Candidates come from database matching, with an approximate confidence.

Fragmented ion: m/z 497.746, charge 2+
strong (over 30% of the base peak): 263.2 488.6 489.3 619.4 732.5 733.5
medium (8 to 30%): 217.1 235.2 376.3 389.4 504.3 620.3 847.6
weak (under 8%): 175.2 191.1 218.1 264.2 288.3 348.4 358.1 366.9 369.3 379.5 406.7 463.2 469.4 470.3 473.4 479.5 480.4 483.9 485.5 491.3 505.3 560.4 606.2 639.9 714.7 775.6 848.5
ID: FDIDDTLR
Match confidence: confident
Modified residues: none | Elemental formula: C43H67N11O16 | Theoretical neutral mass: 993.4767 Da | Bond coverage: 7 of 7 | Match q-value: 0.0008 | Precursor neutral mass: 993.477 Da
Assignments: y1+ +R 175.2, y2+ +L 288.3, y3+ +T 389.4, y4+ +D 504.3, y5+ +D 619.4, y6+ +I 732.5, y6++ 366.9, y7+ +D 847.6, b2+ +FD 263.2, b3+ +I 376.3, b4+ +D 491.3, b5+ +D 606.2, b4-H2O+ 473.4, a2+ 235.2, a3+ 348.4, precursor-H2O++ 488.6, y4+ 13C 505.3, y5+ 13C 620.3, y6+ 13C 733.5, y7+ 13C 848.5

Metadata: Species listed for the study: Bathymodiolus thermophilus and Bathymodiolus azoricus. The sample: material: gill tissue. Protease used: trypsin. The fragment scans are low resolution (about ±0.5 m/z).